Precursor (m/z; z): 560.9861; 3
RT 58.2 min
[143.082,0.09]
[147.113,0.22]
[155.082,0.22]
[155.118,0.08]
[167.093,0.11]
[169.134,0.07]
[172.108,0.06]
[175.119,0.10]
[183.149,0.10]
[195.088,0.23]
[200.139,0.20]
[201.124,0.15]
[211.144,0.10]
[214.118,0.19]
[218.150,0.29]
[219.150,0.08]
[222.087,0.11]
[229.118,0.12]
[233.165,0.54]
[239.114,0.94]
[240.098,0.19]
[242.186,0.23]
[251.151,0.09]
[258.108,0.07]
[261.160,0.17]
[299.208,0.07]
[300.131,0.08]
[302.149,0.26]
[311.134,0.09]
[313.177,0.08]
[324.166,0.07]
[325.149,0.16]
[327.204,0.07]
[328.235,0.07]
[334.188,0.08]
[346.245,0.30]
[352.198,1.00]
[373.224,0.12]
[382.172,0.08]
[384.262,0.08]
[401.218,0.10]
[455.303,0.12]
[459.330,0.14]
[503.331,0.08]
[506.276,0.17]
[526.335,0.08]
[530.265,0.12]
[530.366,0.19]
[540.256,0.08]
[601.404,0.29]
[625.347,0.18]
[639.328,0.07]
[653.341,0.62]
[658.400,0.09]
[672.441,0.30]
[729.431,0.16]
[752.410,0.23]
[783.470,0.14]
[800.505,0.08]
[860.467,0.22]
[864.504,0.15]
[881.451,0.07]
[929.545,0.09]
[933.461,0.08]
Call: THLPGFVEQAAALKAK 99%
Modifications: none | Chemical formula: C77H125N21O21 | Theoretical neutral mass: 1679.9359 Da | Intensity explained: 70% | Bond coverage: 13 of 15 | Order not shown by the fragments: T1-H2, P4-G5
Assignments:
143.082,int AA
147.113,y1
155.082,int PG
183.149,int LP-CO
200.139,y2-H2O
201.124,y2-NH3
211.144,int LP
214.118,int AAA
218.150,y2
229.118,int VE
239.114,b2
240.098,int EQ-H2O
242.186,int LK
251.151,int HL
258.108,int EQ
302.149,int PGF
327.204,int AAAL
328.235,y3-H2O
334.188,b3-H2O
346.245,y3
352.198,b3
384.262,int AALK
401.218,int PGFV
459.330,y4
506.276,b5
530.265,int PGFVE
530.366,y5
601.404,y6
625.347,a6
653.341,b6
672.441,y7
752.410,b7
783.470,y8-NH3
800.505,y8
881.451,b8
929.545,y9

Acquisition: Sample from Equus caballus. Digestion was done with trypsin. The peptide ions were fragmented by HCD.